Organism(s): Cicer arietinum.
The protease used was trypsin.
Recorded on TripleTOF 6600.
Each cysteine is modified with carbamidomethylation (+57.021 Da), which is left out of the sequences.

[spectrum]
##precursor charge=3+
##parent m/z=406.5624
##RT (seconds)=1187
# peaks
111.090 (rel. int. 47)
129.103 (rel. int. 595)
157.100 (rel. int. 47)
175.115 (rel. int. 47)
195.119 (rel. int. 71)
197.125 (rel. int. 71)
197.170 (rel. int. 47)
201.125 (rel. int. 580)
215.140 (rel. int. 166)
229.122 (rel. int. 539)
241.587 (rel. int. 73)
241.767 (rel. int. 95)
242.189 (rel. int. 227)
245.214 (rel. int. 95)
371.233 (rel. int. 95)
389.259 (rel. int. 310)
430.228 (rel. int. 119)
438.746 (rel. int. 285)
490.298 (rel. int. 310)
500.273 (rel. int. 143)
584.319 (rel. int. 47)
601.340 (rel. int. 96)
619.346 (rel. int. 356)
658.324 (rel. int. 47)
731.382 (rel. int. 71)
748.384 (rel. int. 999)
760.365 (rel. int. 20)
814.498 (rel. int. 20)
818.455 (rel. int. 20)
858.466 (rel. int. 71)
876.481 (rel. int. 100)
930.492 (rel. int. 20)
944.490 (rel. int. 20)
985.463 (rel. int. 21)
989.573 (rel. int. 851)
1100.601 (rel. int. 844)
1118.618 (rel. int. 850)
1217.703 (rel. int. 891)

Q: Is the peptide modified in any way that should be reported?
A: No reportable modification.

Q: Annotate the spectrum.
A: 389.259: y3 +TLR | 490.298: y4 +T | 619.346: y5 +E | 748.384: y6 +E | 876.481: y7 +K | 438.746: y7++ | 989.573: y8 +L | 1118.618: y9 +E | 229.122: b2 +VE | 930.492: b8 | 601.340: y5-H2O | 858.466: y7-H2O | 430.228: y7-NH3++ | 1100.601: y9-H2O | 201.125: a2 | 215.140: internal TL | 242.189: internal LK | 371.233: internal ELK | 500.273: internal ELKE

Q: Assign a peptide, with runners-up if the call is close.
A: VELKEETTLR
Confidence: 99%

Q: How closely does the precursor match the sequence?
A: Error in ppm: -0.8 (calculated m/z 406.5627).